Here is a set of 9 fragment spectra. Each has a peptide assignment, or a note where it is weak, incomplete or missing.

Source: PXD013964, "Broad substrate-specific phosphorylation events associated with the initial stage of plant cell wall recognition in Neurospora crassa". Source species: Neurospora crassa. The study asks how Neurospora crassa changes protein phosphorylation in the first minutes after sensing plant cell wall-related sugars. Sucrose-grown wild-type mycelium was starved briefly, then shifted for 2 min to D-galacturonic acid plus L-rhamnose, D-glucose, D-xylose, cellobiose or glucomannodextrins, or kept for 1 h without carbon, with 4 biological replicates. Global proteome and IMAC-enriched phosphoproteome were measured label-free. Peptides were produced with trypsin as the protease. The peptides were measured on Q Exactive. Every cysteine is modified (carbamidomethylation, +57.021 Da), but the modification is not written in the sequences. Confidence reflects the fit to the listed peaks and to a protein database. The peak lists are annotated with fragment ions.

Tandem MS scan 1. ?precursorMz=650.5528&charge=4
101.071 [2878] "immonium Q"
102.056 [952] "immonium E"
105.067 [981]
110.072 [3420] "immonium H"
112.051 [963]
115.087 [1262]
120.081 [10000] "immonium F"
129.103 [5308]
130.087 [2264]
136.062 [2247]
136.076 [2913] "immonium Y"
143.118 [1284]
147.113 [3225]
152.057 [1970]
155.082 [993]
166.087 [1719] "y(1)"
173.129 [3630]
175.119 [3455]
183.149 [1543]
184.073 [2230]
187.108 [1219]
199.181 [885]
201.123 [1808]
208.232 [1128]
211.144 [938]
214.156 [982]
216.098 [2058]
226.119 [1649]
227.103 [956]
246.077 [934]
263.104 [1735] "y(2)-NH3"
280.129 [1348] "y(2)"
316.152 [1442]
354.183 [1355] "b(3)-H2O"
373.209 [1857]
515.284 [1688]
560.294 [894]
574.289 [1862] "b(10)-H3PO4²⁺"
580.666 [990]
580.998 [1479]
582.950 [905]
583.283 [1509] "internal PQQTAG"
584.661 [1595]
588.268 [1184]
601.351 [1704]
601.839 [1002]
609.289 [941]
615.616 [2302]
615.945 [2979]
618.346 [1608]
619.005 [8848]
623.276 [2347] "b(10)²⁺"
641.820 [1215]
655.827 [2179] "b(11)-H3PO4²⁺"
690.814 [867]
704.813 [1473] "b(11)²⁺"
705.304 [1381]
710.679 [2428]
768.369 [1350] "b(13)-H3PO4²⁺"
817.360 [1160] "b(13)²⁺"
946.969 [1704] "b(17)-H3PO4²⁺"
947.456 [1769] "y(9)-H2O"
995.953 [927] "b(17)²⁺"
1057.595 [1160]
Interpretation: RNTRIENS(+79.97)GHYPQQTAGISQNF with an M+1 precursor
P(correct): 80%
Could also be: RNT(+79.97)RIENSGHYPQQTAGISQNF with an M+1 precursor [5%]
Localization is not certain.

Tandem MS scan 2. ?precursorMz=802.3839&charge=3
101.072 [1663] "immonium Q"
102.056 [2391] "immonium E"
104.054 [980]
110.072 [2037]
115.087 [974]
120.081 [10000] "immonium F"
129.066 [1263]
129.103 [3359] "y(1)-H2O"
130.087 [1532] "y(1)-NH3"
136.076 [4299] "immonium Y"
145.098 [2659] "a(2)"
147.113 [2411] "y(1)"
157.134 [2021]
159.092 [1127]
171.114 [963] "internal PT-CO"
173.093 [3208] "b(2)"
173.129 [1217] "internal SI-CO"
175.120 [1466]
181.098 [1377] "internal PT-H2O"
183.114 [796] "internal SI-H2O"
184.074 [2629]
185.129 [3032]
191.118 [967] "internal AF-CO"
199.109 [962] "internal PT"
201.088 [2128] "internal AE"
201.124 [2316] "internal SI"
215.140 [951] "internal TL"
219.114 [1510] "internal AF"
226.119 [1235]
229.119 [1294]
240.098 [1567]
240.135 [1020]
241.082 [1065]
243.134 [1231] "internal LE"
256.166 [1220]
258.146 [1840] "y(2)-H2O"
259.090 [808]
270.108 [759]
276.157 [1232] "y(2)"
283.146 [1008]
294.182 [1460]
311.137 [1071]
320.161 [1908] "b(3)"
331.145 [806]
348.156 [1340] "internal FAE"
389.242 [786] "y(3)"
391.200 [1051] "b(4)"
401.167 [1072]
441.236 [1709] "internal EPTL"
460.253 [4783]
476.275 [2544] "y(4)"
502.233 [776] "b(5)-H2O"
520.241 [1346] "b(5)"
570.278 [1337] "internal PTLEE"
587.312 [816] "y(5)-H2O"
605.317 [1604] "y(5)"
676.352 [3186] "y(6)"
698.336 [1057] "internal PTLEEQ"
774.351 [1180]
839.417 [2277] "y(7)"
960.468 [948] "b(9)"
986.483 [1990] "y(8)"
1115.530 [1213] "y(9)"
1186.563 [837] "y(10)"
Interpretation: TAFAEPTLEEQAEFYAESIEK with an M+2 precursor
P(correct): 98%
Chemical formula: C108H159N23O39
Bond coverage: 15 of 20
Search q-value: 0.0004

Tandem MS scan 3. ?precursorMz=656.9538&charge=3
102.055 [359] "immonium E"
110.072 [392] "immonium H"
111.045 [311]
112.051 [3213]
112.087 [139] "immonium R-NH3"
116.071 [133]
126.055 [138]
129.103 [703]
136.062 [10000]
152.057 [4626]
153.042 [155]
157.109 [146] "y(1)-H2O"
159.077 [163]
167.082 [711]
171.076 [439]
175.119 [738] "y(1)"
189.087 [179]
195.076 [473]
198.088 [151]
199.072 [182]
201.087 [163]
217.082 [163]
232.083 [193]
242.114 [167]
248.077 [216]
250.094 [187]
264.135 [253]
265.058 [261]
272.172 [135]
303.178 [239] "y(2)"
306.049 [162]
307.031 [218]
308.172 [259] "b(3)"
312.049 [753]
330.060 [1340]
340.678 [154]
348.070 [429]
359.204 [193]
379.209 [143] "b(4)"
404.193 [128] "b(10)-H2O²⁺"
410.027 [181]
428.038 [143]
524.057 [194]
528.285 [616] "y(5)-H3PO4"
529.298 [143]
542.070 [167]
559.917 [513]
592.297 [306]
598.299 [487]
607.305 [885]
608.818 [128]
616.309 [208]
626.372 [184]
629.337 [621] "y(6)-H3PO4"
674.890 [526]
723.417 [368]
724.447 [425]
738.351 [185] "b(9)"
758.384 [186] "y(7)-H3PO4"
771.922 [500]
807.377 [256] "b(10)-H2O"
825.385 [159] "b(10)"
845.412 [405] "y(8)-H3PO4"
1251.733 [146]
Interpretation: AVHAGSSAGSAESETGS(+79.97)VQR with an M+1 precursor
P(correct): 80%
Could also be: AVHAGSSAGSAESET(+79.97)GSVQR with an M+1 precursor [10%]
Localization is not certain.

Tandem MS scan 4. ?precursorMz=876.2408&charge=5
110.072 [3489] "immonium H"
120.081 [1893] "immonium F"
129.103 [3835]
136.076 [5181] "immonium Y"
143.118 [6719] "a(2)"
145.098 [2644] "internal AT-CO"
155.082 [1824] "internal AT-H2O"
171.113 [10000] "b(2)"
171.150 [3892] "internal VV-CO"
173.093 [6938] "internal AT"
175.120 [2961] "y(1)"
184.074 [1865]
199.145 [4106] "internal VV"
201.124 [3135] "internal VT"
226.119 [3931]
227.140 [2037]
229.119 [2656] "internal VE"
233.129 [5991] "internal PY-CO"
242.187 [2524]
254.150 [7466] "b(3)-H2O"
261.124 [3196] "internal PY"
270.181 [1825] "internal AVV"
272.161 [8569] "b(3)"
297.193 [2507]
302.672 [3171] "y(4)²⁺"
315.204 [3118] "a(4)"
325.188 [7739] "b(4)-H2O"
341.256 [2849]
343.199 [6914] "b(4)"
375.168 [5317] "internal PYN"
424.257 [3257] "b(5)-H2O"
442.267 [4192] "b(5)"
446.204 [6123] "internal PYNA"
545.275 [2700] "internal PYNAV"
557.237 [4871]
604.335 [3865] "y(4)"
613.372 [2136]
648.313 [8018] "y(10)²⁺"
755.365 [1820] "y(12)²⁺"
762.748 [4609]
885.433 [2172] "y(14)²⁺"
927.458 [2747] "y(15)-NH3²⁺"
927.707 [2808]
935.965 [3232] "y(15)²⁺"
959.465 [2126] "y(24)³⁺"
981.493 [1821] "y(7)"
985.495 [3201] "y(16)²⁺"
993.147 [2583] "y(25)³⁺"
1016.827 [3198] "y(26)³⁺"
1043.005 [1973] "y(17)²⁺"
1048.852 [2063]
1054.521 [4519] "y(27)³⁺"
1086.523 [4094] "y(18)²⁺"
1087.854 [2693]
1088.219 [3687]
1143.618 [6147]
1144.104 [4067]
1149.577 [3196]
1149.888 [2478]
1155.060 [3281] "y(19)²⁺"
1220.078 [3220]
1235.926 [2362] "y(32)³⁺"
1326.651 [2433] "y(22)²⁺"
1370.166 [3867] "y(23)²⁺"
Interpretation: VATAVVEPYNAVLATHSTLEHSDVTFLVDNEAVYDICRR with an M+2 precursor
P(correct): 85%
Could also be: VATAVVEPYN(+0.98)AVLATHSTLEHSDVTFLVDNEAVYDICRR with an M+1 precursor [10%]
Deamidation and a 13C precursor both add about 1 Da.
Chemical formula: C192H300N52O63S
Bond coverage: 22 of 38
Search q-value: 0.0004

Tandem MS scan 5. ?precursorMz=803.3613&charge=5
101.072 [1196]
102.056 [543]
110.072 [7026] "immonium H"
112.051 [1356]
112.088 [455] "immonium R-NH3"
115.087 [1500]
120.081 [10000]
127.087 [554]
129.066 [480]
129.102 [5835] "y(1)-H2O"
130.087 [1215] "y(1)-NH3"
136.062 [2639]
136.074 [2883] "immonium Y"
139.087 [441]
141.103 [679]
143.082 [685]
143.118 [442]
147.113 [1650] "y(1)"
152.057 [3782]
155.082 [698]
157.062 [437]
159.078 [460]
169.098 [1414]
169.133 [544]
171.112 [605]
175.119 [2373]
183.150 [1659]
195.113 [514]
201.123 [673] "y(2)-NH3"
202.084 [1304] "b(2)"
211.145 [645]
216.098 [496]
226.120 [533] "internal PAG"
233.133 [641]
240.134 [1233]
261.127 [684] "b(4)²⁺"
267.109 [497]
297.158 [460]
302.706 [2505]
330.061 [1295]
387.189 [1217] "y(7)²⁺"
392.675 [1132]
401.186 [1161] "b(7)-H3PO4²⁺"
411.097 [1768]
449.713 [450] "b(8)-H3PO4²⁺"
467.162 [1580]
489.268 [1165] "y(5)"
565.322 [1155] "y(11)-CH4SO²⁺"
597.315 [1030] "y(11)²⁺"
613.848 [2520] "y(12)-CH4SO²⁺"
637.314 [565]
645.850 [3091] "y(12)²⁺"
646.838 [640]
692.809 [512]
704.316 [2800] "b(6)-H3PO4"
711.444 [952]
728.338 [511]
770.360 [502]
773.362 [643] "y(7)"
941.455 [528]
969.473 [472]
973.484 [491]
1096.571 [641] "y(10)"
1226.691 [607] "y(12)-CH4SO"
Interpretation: NSYRNS(+79.97)PPAGPTS(+79.97)PLDTHHHDAAHPPPLIHM(+15.99)PSSAK with an M+2 precursor
P(correct): 70%
Could also be: NSYRNS(+79.97)PPAGPT(+79.97)SPLDTHHHDAAHPPPLIHM(+15.99)PSSAK with an M+2 precursor [10%]; NSYRNS(+79.97)PPAGPTSPLDT(+79.97)HHHDAAHPPPLIHM(+15.99)PSSAK with an M+2 precursor [10%]
Localization is not certain.

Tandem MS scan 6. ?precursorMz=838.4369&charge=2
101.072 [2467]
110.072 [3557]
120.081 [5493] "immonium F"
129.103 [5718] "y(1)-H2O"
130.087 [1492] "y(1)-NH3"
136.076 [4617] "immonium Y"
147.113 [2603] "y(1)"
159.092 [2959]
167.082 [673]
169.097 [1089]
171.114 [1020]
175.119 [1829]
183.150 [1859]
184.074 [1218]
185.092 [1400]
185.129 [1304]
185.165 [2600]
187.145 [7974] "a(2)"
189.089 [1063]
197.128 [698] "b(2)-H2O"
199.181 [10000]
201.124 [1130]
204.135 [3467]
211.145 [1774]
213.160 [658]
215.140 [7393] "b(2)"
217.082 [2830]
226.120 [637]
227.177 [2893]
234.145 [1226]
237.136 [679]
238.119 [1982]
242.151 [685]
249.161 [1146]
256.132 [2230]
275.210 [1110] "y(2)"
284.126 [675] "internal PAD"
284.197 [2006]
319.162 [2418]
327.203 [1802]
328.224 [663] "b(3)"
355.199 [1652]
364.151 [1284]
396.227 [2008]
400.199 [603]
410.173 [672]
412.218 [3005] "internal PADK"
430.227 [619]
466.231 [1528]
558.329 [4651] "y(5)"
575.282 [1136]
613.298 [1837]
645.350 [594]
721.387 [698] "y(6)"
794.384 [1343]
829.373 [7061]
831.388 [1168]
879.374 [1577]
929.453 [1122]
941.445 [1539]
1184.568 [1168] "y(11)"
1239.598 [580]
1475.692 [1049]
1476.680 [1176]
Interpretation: TLLYGGMFAYPADKK with an M+1 precursor
P(correct): 99%
Chemical formula: C79H119N17O21S
Bond coverage: 7 of 14
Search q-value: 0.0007

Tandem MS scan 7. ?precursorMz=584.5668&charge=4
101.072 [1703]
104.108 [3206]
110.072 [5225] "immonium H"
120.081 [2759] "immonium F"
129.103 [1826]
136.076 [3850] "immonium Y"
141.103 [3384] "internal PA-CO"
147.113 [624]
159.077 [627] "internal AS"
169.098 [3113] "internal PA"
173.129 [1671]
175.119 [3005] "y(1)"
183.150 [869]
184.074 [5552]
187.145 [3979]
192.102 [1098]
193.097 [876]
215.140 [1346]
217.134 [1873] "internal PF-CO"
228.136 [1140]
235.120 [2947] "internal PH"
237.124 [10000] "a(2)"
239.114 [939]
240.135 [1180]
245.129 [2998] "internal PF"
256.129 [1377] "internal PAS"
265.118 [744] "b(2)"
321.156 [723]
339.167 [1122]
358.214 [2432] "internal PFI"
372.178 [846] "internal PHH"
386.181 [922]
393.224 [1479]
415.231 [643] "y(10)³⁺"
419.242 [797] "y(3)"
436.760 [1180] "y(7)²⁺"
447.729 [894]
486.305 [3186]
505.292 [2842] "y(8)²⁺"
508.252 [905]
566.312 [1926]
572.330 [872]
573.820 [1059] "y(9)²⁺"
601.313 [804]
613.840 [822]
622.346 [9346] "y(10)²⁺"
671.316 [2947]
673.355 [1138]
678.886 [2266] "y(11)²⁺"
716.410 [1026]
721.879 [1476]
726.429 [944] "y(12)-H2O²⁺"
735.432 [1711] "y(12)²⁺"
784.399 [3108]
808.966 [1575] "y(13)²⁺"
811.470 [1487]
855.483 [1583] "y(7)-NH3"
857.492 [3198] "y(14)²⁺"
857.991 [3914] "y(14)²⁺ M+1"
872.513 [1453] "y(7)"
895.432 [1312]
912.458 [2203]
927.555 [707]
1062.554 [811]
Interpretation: TYPASTPFILPHHPSLRPFR with an M+1 precursor
P(correct): 99%
Chemical formula: C111H164N30O26
Bond coverage: 11 of 19
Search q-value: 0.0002

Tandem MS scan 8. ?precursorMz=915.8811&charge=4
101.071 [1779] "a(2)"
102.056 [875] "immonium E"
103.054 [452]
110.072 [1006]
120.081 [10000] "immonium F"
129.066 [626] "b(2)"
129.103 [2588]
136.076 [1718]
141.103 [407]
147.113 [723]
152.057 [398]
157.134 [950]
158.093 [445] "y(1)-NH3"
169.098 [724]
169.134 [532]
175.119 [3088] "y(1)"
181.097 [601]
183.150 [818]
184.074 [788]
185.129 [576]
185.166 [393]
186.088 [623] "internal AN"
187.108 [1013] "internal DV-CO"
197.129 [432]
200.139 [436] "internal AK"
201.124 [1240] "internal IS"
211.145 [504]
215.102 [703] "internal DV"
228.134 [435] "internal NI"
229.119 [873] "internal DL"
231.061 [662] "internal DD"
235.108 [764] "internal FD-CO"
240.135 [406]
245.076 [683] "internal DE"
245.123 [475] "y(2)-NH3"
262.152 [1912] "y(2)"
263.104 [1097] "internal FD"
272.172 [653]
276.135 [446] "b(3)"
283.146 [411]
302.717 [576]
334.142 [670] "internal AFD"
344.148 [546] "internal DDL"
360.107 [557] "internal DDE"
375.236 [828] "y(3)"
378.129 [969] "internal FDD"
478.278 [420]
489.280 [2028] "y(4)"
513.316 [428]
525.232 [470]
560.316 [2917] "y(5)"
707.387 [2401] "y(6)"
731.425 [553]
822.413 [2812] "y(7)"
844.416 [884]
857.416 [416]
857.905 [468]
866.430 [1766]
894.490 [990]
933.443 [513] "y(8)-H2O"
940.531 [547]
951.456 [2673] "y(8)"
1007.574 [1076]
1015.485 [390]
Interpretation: GAFDDLDDEFADLEDAKEGSS(+79.97)ADDVEDFANISR with an M+2 precursor
P(correct): 45%
Could also be: GAFDDLDDEFADLEDAKEGS(+79.97)SADDVEDFANISR with an M+2 precursor [45%]
Localization is not certain.

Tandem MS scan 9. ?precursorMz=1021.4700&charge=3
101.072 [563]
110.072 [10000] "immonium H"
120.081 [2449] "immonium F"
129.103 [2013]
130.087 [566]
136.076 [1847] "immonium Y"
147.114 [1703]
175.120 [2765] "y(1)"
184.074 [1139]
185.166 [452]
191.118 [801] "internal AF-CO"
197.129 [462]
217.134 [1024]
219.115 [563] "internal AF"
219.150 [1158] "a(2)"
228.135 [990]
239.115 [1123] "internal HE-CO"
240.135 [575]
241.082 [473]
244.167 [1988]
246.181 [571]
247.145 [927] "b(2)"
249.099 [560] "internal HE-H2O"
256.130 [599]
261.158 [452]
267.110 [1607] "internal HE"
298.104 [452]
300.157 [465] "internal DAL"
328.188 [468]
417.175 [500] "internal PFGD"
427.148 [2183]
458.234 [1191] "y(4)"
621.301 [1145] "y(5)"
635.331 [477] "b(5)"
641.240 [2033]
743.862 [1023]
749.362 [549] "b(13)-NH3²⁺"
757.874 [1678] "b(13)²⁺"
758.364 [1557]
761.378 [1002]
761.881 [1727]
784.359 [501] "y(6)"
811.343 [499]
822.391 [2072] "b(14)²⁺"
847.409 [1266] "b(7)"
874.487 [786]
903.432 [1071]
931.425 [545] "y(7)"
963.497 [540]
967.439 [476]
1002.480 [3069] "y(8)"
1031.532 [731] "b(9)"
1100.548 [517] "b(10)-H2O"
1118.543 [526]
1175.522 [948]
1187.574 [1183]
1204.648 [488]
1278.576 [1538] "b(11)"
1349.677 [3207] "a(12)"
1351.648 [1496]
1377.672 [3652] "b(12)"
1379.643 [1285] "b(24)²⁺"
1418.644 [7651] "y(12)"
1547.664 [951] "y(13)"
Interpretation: VFMTRPDALSCVHEPFGDAFYYGPER with an M+1 precursor
P(correct): 99%
Chemical formula: C139H197N35O40S2
Bond coverage: 15 of 25
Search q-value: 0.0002